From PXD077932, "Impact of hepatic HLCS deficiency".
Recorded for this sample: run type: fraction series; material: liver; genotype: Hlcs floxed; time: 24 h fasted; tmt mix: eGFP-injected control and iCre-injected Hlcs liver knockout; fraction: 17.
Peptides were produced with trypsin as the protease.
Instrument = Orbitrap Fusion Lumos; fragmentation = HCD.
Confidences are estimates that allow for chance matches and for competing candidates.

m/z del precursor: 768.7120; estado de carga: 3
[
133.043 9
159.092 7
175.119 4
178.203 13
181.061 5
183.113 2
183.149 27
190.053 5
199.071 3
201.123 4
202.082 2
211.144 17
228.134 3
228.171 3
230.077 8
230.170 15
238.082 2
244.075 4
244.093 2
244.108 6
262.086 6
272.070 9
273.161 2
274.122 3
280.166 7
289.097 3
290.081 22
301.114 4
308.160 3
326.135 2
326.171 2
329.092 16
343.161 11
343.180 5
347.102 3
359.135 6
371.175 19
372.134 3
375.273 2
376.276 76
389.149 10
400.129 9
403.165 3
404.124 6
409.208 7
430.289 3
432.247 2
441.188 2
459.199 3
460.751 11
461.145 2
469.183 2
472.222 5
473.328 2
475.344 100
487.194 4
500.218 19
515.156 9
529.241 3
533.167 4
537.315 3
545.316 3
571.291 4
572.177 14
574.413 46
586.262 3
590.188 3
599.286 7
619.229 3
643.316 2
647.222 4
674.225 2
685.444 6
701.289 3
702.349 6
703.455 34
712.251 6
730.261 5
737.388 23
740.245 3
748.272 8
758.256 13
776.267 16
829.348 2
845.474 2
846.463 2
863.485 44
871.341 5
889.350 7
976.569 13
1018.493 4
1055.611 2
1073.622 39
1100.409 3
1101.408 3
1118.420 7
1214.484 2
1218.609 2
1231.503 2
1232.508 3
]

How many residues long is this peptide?
The peptide is 18 residues long.

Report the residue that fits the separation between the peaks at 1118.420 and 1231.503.
The step is 113.083; leucine or isoleucine (L/I) has residue mass 113.084 and matches it.

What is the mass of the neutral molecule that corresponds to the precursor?
With 1.00728 as the proton mass, (m/z − 1.00728) × 3 = 2303.114 Da.

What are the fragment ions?
  376.276 y1
  475.344 y2
  574.413 y3
  703.455 y4
  863.485 y5
  432.247 y5 2+
  976.569 y6
  1073.622 y7
  537.315 y7 2+
  290.081 b2
  347.102 b3
  533.167 b5
  590.188 b6
  776.267 b7
  889.350 b8
  1118.420 b10
  1231.503 b11
  685.444 y4-H2O
  845.474 y5-H2O
  846.463 y5-NH3
  1055.611 y7-H2O
  272.070 b2-H2O
  329.092 b3-H2O
  400.129 b4-H2O
  515.156 b5-H2O
  572.177 b6-H2O
  758.256 b7-H2O
  871.341 b8-H2O
  1100.409 b10-H2O
  1214.484 b11-NH3
  262.086 a2
  748.272 a7
  183.149 int. IP-CO
  202.082 int. ND-CO
  211.144 int. IP
  228.134 int. IN
  230.077 int. ND
  244.093 int. GAD
  244.108 int. GW
  274.122 int. LC[Carbamidomethyl]
  289.097 int. C[Carbamidomethyl]GA
  301.114 int. GADG
  326.171 int. DIP
  343.161 int. IND
  359.135 int. DGW
  371.175 int. PLC[Carbamidomethyl]
  389.149 int. C[Carbamidomethyl]EV
  403.165 int. LC[Carbamidomethyl]E
  404.124 int. C[Carbamidomethyl]GAD
  472.222 int. DGWI
  500.218 int. PLC[Carbamidomethyl]E
  529.241 int. WIND
  599.286 int. PLC[Carbamidomethyl]EV
  133.043 immonium C(cam)
  159.092 immonium W
  230.170 intact tag
  1101.408 b10-H2O 13C
  1232.508 b11 13C

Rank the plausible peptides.
1) EC[Carbamidomethyl]GADGWINDIPLC[Carbamidomethyl]EVVK[TMT6plex] [almost certain, 99%]

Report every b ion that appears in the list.
b2, b3, b5, b6, b7, b8, b10 and b11.

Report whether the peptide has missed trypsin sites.
No missed cleavages.